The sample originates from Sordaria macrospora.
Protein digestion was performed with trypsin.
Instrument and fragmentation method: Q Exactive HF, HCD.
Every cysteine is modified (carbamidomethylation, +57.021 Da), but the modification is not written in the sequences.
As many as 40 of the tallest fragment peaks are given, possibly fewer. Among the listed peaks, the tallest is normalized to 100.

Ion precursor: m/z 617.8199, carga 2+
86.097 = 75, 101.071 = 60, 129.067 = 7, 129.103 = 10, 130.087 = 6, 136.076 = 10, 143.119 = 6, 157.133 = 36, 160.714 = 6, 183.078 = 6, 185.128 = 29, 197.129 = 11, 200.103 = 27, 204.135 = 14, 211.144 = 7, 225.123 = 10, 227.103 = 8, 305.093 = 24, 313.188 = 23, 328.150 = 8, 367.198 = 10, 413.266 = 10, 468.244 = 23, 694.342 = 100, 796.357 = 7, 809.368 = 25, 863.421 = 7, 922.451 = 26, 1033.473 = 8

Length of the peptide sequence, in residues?
Its length is 11 residues.

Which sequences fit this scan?
LAQLDPETYGK
Confidence in the match: 99%

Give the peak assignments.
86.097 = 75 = Imm-L/I, 101.071 = 60 = Imm-Q, 129.067 = 7 = unassigned, 129.103 = 10 = y1-H2O, 130.087 = 6 = y1-NH3, 136.076 = 10 = Imm-Y, 143.119 = 6 = unassigned, 157.133 = 36 = a2, 160.714 = 6 = unassigned, 183.078 = 6 = unassigned, 185.128 = 29 = b2, 197.129 = 11 = unassigned, 200.103 = 27 = int(AQ), 204.135 = 14 = y2, 211.144 = 7 = unassigned, 225.123 = 10 = unassigned, 227.103 = 8 = int(PE), 305.093 = 24 = unassigned, 313.188 = 23 = b3, 328.150 = 8 = int(PET), 367.198 = 10 = y3, 413.266 = 10 = unassigned, 468.244 = 23 = y4, 694.342 = 100 = y6, 796.357 = 7 = unassigned, 809.368 = 25 = y7, 863.421 = 7 = unassigned, 922.451 = 26 = y8, 1033.473 = 8 = y9-NH3

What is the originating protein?
Orotate phosphoribosyltransferase (URA5, P18904), residues 91 to 101 (other genes whose proteins hold it: 1).

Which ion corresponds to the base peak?
Peak at m/z 694.342, assigned y6: the last 6 residues (PETYGK), charge 1+.

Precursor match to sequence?
The error is +0.9 ppm, given a calculated m/z of 617.8193.